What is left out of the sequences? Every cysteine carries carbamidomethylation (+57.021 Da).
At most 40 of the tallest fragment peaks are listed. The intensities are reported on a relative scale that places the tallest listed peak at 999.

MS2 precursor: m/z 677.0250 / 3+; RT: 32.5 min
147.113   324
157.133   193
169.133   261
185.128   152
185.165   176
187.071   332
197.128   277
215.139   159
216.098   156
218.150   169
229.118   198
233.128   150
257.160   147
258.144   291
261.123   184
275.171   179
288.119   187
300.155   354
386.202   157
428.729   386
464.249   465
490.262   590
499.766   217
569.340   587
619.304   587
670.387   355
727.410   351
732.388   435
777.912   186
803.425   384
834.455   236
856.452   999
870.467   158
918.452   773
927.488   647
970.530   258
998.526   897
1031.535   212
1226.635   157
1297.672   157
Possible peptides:
1. RIEAVTGEAALDAIESQQK (99%)
PTMs: none | Formula: C85H145N25O32 | Monoisotopic mass: 2028.0487 Da | Precursor mass error: +2.2 ppm | Species: Aliivibrio salmonicida | Measured neutral mass: 2028.053 Da | Residues whose order the peaks leave open: R1-V5, S16-Q17
Assigned peaks: 856.45: b8, 998.53: b10, 918.45: y8, 927.49: b9, 490.26: y4, 569.34: b5, 619.30: y5, 464.25: b9^2+, 732.39: y6, 428.73: b8^2+, 803.43: y7, 670.39: b6, 300.16: internal EAV, 727.41: b7, 187.07: internal GE, 147.11: y1, 258.14: y2-17, 970.53: a10, 499.77: b10^2+, 1031.54: y9, 229.12: internal LD, 157.13: internal AL-28, 288.12: internal TGE, 275.17: y2, 386.20: y3-17, 1226.64: b12, 1297.67: b13, 216.10: internal SQ, 185.13: internal AL, 257.16: y2-18

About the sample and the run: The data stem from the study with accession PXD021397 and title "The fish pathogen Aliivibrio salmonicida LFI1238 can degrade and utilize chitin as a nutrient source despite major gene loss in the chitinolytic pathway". Source species: Aliivibrio salmonicida LFI1238. Experimental condition: strain: LFI1238; medium: minimal medium with 1% beta-chitin as sole carbon source; time: mid-exponential phase. For digestion, trypsin was used. Setup: Q Exactive, HCD.